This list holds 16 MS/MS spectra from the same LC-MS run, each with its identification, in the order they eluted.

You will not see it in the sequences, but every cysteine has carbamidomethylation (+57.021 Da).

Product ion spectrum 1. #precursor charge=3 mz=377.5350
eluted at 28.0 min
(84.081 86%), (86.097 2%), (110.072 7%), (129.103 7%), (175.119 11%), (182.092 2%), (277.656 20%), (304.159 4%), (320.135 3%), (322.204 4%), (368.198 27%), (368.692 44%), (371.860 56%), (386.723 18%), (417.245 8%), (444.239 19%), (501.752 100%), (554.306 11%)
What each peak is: 175.119 -> y1 +R, 322.204 -> y5²⁺, 386.723 -> y6²⁺ +E, 444.239 -> y7²⁺ +D, 501.752 -> y8²⁺ +D, 371.860 -> prec-NH3³⁺, 84.081 -> imm. K-NH3, 86.097 -> imm. L/I
Best hit: KDDEALRQR [99%]
Backbone bonds with an ion: 5 of 8

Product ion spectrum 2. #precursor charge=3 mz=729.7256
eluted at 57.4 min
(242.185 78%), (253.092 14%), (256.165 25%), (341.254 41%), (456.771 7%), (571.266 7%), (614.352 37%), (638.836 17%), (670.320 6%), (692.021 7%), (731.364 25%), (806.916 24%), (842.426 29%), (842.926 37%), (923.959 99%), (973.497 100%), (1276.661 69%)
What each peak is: 614.352 -> y5, 1276.661 -> y11, 638.836 -> y11²⁺, 806.916 -> y15²⁺, 842.426 -> y16²⁺ +A, 923.959 -> y17²⁺ +Y, 973.497 -> y18²⁺ +V, 242.185 -> b2 +LK, 341.254 -> b3 +V, 842.926 -> y16²⁺ iso1
Best hit: LKVYAGAAHPHTAQQPQELK [90%]
Backbone bonds with an ion: 6 of 19

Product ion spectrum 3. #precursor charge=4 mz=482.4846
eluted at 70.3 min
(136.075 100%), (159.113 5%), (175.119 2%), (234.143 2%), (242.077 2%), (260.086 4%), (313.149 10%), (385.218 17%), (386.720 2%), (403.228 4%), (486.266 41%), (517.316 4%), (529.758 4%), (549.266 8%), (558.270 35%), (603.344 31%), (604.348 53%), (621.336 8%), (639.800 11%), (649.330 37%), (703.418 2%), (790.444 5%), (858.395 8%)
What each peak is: 234.143 -> y2 +SK, 858.395 -> y7, 529.758 -> y9²⁺ +SL, 558.270 -> y10²⁺ +G, 639.800 -> y11²⁺ +Y, 385.218 -> b3 +RID, 486.266 -> b4 +T, 649.330 -> b5 +Y, 549.266 -> y10-H2O²⁺, 621.336 -> a5, 136.075 -> imm. Y
Best hit: RIDTYYGSLDEHDKSK [90%]
Backbone bonds with an ion: 7 of 15

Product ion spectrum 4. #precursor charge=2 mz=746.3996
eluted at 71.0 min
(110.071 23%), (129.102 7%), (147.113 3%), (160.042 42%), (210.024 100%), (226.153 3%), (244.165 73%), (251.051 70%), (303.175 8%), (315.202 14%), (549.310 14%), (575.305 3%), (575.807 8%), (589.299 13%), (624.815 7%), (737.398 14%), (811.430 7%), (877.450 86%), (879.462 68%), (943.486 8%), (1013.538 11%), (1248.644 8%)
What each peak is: 147.113 -> y1 +K, 244.165 -> y2 +P, 315.202 -> y3 +A, 549.310 -> y5 +PH, 811.430 -> y7 +VY, 1013.538 -> y9 +TT, 575.807 -> y10²⁺ +H, 943.486 -> b8, 589.299 -> b10²⁺ +PH, 1248.644 -> b11 +A, 624.815 -> b11²⁺, 129.102 -> y1-H2O, 226.153 -> y2-H2O, 737.398 -> prec-H2O²⁺, 110.071 -> imm. H
Best hit: LLDHTTVYPHAPK [99%]
Backbone bonds with an ion: 7 of 12

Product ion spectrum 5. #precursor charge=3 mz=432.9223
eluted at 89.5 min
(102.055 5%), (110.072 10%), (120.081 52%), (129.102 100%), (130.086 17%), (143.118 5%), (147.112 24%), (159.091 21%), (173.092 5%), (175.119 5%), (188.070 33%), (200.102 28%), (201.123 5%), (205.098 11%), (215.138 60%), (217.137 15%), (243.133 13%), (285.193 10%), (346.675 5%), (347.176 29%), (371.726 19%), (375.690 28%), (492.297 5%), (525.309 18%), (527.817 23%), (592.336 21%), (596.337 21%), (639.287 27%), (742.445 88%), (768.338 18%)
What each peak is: 147.112 -> y1 +K, 742.445 -> y7, 371.726 -> y7²⁺, 492.297 -> y10²⁺ +AGL, 527.817 -> y11²⁺ +A, 592.336 -> y12²⁺ +E, 243.133 -> b2 +IE, 129.102 -> y1-H2O, 130.086 -> y1-NH3, 201.123 -> y2-NH3, 215.138 -> a2, 200.102 -> int(AAG), 596.337 -> int(PKDALA), 102.055 -> imm. E
Best hit: IEAAGLPKDALAK [90%]
Backbone bonds with an ion: 5 of 12

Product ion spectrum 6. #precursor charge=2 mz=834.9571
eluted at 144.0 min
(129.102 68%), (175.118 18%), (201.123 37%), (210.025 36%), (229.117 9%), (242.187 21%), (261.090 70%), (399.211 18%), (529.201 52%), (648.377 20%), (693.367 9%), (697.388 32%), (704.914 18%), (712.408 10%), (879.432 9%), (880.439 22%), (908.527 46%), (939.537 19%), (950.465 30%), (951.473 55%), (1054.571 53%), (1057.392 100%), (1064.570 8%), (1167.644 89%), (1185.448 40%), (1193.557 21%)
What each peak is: 175.118 -> y1 +R, 399.211 -> y3 +HS, 712.408 -> y6 +TVI, 939.537 -> y8 +NL, 1054.571 -> y9 +D, 1167.644 -> y10 +L, 648.377 -> y11²⁺ +K, 704.914 -> y12²⁺ +L, 261.090 -> b2 +ME
Best hit: MELKLDNLTVIHSR [99%]
Backbone bonds with an ion: 8 of 13

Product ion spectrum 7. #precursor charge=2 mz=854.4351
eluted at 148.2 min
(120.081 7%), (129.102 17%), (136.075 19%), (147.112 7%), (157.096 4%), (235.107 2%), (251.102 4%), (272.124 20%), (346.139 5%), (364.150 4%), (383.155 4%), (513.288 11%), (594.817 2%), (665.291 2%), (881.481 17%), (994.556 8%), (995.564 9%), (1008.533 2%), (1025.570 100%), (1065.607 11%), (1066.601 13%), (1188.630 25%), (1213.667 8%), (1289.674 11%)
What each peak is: 147.112 -> y1 +K, 1025.570 -> y9, 513.288 -> y9²⁺, 1188.630 -> y10 +Y, 594.817 -> y10²⁺, 1289.674 -> y11 +T, 157.096 -> b2 +GV, 272.124 -> b3 +D, 1008.533 -> y9-NH3, 665.291 -> b6-H2O, 129.102 -> a2, 346.139 -> int(DFT-H2O), 364.150 -> int(DFT), 120.081 -> imm. F, 136.075 -> imm. Y
Best hit: GVDFTYPNQQNLALK [90%]
Backbone bonds with an ion: 6 of 14

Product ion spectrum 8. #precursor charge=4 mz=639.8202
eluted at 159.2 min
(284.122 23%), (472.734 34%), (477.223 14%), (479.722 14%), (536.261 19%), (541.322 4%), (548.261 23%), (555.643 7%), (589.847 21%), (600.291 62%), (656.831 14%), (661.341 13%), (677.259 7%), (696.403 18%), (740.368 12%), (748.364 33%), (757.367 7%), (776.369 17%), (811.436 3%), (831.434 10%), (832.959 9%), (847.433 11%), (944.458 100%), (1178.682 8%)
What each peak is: 477.223 -> y4, 548.261 -> y5 +A, 661.341 -> y6 +L, 776.369 -> y7 +D, 944.458 -> y9 +PA, 472.734 -> y9²⁺, 677.259 -> b6, 479.722 -> b9²⁺ +PLA, 536.261 -> b10²⁺ +L, 600.291 -> b11²⁺ +Q, 656.831 -> b12²⁺ +L, 757.367 -> b15²⁺ +GGS, 748.364 -> b15-H2O²⁺, 284.122 -> int(PAD)
Best hit: HDASEHPLALQLGGSVPADLAACAR [90%]
Backbone bonds with an ion: 11 of 24

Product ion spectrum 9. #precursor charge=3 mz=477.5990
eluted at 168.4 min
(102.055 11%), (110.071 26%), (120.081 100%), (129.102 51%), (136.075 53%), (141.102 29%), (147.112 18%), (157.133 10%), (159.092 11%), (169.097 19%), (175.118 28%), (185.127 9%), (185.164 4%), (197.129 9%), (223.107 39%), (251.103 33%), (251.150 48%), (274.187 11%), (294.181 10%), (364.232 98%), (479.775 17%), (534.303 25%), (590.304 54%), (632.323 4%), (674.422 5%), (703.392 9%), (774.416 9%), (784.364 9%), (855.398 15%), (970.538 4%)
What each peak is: 175.118 -> y1 +R, 590.304 -> y5, 703.392 -> y6 +L, 774.416 -> y7 +A, 970.538 -> y9 +PV, 534.303 -> y10²⁺ +P, 251.103 -> b2 +SY, 223.107 -> a2, 294.181 -> int(PPV), 136.075 -> imm. Y
Best hit: SYIPPVALGQVMR [99%]
Backbone bonds with an ion: 7 of 12

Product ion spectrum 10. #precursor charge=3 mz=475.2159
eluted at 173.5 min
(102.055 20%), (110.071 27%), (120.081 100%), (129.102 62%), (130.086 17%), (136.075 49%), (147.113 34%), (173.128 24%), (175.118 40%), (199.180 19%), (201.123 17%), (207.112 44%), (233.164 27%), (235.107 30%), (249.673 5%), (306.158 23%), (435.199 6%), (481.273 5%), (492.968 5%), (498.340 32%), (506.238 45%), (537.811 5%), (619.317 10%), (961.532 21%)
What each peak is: 175.118 -> y1 +R, 306.158 -> y2 +M, 435.199 -> y3 +E, 506.238 -> y4 +A, 619.317 -> y5 +L, 102.055 -> imm. E
Best hit: QMWETELAEMR [99%]
Backbone bonds with an ion: 5 of 10

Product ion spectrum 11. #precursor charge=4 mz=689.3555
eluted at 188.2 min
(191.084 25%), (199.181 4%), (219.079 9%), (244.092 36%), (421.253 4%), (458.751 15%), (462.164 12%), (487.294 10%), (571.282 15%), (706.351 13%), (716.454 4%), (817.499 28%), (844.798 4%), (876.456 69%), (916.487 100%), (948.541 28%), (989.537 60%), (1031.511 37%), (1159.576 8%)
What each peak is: 716.454 -> y6, 817.499 -> y7 +T, 948.541 -> y8 +M, 421.253 -> b4, 876.456 -> b9, 989.537 -> b10 +I
Best hit: AIVHPATGEILAECNTEMTTELLIK [90%]
Backbone bonds with an ion: 6 of 24

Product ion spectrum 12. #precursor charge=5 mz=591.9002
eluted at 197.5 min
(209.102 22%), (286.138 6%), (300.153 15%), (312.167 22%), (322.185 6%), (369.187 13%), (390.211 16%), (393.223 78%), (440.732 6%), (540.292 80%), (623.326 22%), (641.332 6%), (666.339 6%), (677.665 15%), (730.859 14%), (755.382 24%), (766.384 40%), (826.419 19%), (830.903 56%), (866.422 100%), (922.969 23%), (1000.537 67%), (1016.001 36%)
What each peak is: 390.211 -> y3 +WGK, 1000.537 -> y9, 666.339 -> y12²⁺ +GHH, 730.859 -> y13²⁺ +E, 766.384 -> y14²⁺ +A, 830.903 -> y15²⁺ +E, 866.422 -> y16²⁺ +A, 922.969 -> y17²⁺ +I, 1016.001 -> y19²⁺ +GE, 677.665 -> y19³⁺, 209.102 -> b2 +HA, 322.185 -> b3 +L, 393.223 -> b4 +A, 540.292 -> b5 +F, 641.332 -> b6 +T, 755.382 -> b7 +N, 826.419 -> b8 +A, 623.326 -> b6-H2O, 312.167 -> b6-H2O²⁺, 369.187 -> b7-H2O²⁺, 286.138 -> int(VGE), 300.153 -> int(GEI)
Best hit: HALAFTNAVGEIAEAEGHHPGLLTEWGK [99%]
Backbone bonds with an ion: 16 of 27

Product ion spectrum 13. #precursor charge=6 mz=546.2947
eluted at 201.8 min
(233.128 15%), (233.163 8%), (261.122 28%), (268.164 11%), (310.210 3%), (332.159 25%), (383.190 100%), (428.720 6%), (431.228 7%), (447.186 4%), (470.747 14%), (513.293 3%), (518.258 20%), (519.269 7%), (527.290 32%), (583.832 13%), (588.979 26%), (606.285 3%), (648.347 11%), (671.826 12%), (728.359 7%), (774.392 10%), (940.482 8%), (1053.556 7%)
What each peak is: 606.285 -> y5, 428.720 -> y7²⁺ +LH, 671.826 -> y12²⁺, 728.359 -> y13²⁺ +I, 588.979 -> y16³⁺ +PLV, 940.482 -> b8, 470.747 -> b8²⁺, 1053.556 -> b9 +L, 527.290 -> b9²⁺, 583.832 -> b10²⁺ +L, 648.347 -> b11²⁺ +E, 233.163 -> a2, 310.210 -> int(PLV)
Best hit: LFKDHDLALLEVNPLVIKADGDLHCLDAK [90%]
Backbone bonds with an ion: 9 of 28

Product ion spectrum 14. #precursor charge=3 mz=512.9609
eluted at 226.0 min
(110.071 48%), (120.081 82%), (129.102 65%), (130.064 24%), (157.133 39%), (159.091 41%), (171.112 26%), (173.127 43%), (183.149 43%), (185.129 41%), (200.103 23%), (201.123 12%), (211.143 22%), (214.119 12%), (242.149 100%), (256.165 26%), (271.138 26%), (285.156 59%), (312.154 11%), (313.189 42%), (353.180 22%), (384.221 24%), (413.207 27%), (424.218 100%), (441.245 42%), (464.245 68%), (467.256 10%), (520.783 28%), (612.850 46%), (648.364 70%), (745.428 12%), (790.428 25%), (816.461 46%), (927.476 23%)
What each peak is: 790.428 -> y7, 927.476 -> y8 +H, 464.245 -> y8²⁺, 520.783 -> y9²⁺ +I, 612.850 -> y11²⁺ +AI, 648.364 -> y12²⁺ +A, 242.149 -> b3 +GAL, 313.189 -> b4 +A, 384.221 -> b5 +A, 256.165 -> int(ALA), 110.071 -> imm. H
Best hit: GALAAIIHQLM[Oxidation]GGLR [90%]
Backbone bonds with an ion: 6 of 14

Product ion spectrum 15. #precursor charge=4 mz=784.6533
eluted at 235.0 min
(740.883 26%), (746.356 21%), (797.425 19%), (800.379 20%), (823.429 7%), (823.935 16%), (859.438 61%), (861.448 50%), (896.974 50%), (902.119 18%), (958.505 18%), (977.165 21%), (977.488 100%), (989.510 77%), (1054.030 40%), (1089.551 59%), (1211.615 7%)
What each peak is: 740.883 -> y13²⁺, 797.425 -> y14²⁺ +L, 861.448 -> y15²⁺ +Q, 896.974 -> y16²⁺ +A, 989.510 -> y18²⁺ +GQ, 1054.030 -> y19²⁺ +E, 1089.551 -> y20²⁺ +A, 746.356 -> b7, 859.438 -> b8 +L, 958.505 -> b9 +V
Best hit: GQRDFAALVAEGQAQLSAAGFRPDYLEVR [90%]
Backbone bonds with an ion: 9 of 28

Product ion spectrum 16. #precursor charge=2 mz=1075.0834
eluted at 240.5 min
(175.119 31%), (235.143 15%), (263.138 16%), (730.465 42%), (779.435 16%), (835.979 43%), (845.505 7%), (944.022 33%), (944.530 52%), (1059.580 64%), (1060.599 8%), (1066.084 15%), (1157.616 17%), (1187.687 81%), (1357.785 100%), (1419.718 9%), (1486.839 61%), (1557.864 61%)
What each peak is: 175.119 -> y1 +R, 730.465 -> y6, 845.505 -> y7 +D, 1059.580 -> y9 +DV, 1187.687 -> y10 +K, 1357.785 -> y12 +GL, 1486.839 -> y13 +E, 1557.864 -> y14 +A, 779.435 -> y14²⁺, 835.979 -> y15²⁺ +L, 944.022 -> y17²⁺ +TD, 263.138 -> b2 +VY, 1419.718 -> b13, 235.143 -> a2, 1066.084 -> prec-H2O²⁺, 944.530 -> y17²⁺ iso1
Best hit: VYTDLAEGLKDVDVVIMLR [99%]
Backbone bonds with an ion: 10 of 18

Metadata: Sample organism: Pseudomonas putida KT2440. Sample details: strain: PaW85 (KT2440 isogenic); material: whole cells; genotype: rluA deletion; medium: M9 glucose + casamino acids; time: mid-log phase. The sample was digested using trypsin. The instrument in this experiment was LTQ Orbitrap XL.